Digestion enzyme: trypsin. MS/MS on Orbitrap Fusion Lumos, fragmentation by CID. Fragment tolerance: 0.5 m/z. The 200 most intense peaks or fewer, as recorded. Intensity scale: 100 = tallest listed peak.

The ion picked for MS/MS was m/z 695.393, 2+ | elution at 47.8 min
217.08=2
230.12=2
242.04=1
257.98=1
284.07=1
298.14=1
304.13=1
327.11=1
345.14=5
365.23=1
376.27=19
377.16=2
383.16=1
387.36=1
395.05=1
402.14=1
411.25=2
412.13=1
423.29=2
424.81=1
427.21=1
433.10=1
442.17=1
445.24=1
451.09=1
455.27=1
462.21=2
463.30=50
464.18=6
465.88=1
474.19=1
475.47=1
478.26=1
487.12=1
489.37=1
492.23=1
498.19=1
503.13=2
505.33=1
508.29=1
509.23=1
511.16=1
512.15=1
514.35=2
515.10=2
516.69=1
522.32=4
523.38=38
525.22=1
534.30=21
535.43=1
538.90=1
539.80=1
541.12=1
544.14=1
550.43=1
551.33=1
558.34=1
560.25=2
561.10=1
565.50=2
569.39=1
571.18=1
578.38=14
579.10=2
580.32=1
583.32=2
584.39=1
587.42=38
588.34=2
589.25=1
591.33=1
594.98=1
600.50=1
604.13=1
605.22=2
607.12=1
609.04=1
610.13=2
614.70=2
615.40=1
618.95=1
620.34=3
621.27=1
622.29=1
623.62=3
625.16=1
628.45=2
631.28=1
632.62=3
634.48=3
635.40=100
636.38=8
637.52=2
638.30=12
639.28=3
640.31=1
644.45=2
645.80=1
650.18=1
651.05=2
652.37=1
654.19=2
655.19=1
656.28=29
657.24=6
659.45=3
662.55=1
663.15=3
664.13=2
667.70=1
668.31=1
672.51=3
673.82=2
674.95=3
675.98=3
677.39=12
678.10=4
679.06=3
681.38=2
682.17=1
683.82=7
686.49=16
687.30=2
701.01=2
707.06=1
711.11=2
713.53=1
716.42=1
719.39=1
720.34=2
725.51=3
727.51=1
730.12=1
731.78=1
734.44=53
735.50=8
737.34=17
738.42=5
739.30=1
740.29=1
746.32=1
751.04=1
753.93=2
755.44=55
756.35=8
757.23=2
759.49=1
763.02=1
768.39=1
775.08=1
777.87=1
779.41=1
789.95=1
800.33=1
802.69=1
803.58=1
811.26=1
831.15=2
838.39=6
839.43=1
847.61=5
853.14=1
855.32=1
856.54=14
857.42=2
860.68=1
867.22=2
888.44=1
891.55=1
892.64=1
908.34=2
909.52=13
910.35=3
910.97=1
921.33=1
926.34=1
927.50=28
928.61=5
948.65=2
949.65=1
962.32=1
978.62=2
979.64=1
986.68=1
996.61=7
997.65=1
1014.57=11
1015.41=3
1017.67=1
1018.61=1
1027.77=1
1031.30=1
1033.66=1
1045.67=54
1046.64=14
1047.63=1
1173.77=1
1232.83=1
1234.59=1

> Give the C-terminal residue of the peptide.
K = lysine.

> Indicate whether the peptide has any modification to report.
Yes. Modification list: a TMT 6/10/11-plex tag on K11.

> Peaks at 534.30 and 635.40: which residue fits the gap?
gap=101.10; residue=threonine (T); residue mass=101.05

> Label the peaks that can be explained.
y1 +K[+229.1629]: 376.27
y2 +S: 463.30
y3 +A: 534.30
y4 +T: 635.40
y5 +V: 734.44
y6 +L: 847.61
y7 +T: 948.65
y8 +P: 1045.67
y8^2: 523.38
y9^2 +Q: 587.42
b2 +SE: 217.08
b3 +Q: 345.14
b6 +PTL: 656.28
b7 +V: 755.44
b8 +T: 856.54
b9 +A: 927.50
b10 +S: 1014.57
y9-18^2: 578.38
b6-18: 638.30
b7-18: 737.34
b8-18: 838.39
b9-18: 909.52
b10-18: 996.61
prec-18^2: 686.49
y1 13C: 377.16
y2 13C: 464.18
y3 13C: 535.43
y4 13C: 636.38
b6 13C: 657.24
y5 13C: 735.50
b7 13C: 756.35
b8 13C: 857.42
b9-18 13C: 910.35
b9 13C: 928.61
y7 13C: 949.65
b10-18 13C: 997.65
b10 13C: 1015.41
y8 13C: 1046.64

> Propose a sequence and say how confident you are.
SEQPTLVTASK[+229.1629] (0.99)